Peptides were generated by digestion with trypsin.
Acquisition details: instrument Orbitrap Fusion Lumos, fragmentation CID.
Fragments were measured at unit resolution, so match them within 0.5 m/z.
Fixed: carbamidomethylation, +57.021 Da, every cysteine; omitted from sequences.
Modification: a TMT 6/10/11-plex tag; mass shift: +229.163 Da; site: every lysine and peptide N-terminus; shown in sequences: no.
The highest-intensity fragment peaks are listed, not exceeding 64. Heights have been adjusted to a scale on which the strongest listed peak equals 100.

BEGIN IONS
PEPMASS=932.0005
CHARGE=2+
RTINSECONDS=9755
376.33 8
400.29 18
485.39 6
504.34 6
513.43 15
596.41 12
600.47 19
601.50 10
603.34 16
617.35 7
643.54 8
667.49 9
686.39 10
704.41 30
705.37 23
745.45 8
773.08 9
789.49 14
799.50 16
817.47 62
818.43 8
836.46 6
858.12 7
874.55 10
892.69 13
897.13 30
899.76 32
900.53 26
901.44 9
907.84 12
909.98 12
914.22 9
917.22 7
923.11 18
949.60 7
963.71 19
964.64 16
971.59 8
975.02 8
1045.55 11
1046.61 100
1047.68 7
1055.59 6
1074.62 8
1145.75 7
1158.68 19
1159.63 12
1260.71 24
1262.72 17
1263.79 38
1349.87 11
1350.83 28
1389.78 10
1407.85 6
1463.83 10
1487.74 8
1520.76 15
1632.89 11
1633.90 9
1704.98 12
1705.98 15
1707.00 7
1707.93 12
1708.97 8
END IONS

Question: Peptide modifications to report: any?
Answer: None.

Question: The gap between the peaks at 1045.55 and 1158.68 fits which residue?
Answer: The step is 113.13; leucine or isoleucine (L/I) has residue mass 113.08 and matches it.

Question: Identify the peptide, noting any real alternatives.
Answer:
#1 LMETIPMIPSASTSR | 99%

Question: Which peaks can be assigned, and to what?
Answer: 1046.61 -> y10+, 817.47 -> b5+, 704.41 -> b4+, 1260.71 -> y12+, 705.37 -> y7+, 1158.68 -> b8+, 923.11 -> precursor-H2O++, 603.34 -> b3+, 799.50 -> b5-H2O+, 1520.76 -> y14+, 789.49 -> a5+, 1159.63 -> y11+, 1045.55 -> b7+, 686.39 -> b4-H2O+, 1389.78 -> y13+, 1047.68 -> y10+ isotope, 949.60 -> y9+, 504.34 -> y5-NH3+

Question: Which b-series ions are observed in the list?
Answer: b3, b4, b5, b7 and b8.